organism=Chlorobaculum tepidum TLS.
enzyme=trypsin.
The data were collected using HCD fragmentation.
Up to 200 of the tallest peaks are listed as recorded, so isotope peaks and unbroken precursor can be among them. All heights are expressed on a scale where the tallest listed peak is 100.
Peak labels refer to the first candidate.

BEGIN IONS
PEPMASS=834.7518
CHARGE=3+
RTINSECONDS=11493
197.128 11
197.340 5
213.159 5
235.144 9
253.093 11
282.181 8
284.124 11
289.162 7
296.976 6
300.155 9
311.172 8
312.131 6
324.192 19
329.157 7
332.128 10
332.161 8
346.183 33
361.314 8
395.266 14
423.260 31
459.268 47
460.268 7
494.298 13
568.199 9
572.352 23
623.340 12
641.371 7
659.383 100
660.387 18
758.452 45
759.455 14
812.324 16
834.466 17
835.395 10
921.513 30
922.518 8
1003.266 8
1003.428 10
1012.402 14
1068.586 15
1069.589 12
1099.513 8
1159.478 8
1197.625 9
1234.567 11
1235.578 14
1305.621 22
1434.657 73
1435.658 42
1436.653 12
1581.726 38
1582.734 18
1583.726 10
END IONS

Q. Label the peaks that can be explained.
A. 659.383 is y6, 1434.657 is b13, 459.268 is y4, 758.452 is y7, 1435.658 is b13 isotope, 1581.726 is b14, 346.183 is y3, 423.260 is b4, 921.513 is y8, 572.352 is y5, 1305.621 is b12, 324.192 is b3, 660.387 is y6 isotope, 1582.734 is b14 isotope, 1068.586 is y9, 759.455 is y7 isotope, 395.266 is a4, 1235.578 is b11 isotope, 494.298 is b5, 1436.653 is b13 2nd isotope, 623.340 is b6, 1069.589 is y9 isotope, 253.093 is internal-DH, 1234.567 is b11, 1583.726 is b14 2nd isotope, 332.128 is internal-AEM, 300.155 is internal-VAE, 1197.625 is y10, 922.518 is y8 isotope, 460.268 is y4 isotope, 329.157 is y3-NH3, 641.371 is y6-H2O, 289.162 is y2, 213.159 is internal-VI

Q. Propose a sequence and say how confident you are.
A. (-17.03)-QVIVAEMLDHDAEFYVSIIGNR - very high

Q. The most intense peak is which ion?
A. The ion y6 accounts for m/z 659.383: the last 6 residues (SIIGNR), charge 1+.

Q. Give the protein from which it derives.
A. Citrate lyase, subunit1 (CT1089, Q8KDG1), residues 92 to 113.

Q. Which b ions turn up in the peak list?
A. b3, b4, b5, b6, b11, b12, b13 and b14.

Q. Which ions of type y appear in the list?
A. y2, y3, y4, y5, y6, y7, y8, y9 and y10.